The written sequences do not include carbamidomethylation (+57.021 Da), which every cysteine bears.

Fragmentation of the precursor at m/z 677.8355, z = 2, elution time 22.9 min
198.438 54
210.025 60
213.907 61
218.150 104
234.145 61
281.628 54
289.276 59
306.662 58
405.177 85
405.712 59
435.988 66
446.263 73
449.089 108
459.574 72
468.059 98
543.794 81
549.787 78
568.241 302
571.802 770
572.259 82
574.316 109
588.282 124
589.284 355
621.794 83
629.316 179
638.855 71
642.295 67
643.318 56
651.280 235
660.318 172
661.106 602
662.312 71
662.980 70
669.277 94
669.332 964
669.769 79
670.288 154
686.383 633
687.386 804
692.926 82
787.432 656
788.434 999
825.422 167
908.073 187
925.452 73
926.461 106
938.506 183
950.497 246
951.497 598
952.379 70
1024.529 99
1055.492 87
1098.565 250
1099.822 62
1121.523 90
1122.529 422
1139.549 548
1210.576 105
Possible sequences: {"AGEFYTPQQVSK": 0.90}
Formula: C61H91N15O20 | Theoretical neutral mass: 1353.6565 Da | Share of listed intensity explained: 19% | Cleavages seen: 4 of 11
Matched peaks: y2 at 234.145, b4 at 405.177, b5 at 568.241, b6-H2O at 651.280, y6 at 686.383, y7 at 787.432, y8 at 950.497, b10 at 1121.523

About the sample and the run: The sample is from Staphylococcus aureus. Sample details: strain: USA300 JE2; material: cells; medium: tryptic soy agar with 100 mM MgCl2; time: 24 h growth; extract: streptavidin enrichment of probe-labelled proteins. The sample was digested using trypsin. Acquisition: CID on LTQ Orbitrap.